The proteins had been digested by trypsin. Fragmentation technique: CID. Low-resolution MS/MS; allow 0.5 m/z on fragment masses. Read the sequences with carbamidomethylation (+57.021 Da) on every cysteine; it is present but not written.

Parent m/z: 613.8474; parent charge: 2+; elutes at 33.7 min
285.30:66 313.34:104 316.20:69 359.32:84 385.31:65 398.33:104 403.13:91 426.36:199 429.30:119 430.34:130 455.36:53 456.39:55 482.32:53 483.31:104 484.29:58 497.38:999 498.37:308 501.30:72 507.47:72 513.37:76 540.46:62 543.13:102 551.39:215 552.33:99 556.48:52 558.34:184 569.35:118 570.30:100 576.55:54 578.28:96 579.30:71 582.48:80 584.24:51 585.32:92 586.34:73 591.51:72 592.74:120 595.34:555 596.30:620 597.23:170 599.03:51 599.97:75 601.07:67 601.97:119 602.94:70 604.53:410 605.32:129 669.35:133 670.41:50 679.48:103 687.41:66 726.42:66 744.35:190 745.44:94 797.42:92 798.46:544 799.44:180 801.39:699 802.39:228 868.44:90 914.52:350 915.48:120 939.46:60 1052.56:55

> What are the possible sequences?
AAAVLGGEGAAALR, probability 99%

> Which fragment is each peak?
285.30 a4, 313.34 b4, 359.32 y3, 398.33 a5, 426.36 b5, 430.34 y4, 455.36 a6, 483.31 b6, 501.30 y5, 507.47 y11²⁺, 558.34 y6, 578.28 y13²⁺, 604.53 p-H2O²⁺, 669.35 b8, 687.41 y7, 744.35 y8, 745.44 y8+i, 797.42 b10, 801.39 y9, 802.39 y9+i, 868.44 b11, 914.52 y10, 915.48 y10+i, 939.46 b12, 1052.56 b13

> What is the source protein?
DAAF9 N-terminal domain-containing protein (CHLRE_11g467556v5, A0A2K3D7A4), residues 233 to 246.

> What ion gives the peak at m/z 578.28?
The identity of the m/z 578.28 peak is y13²⁺: the last 13 residues (AAVLGGEGAAALR), charge 2+.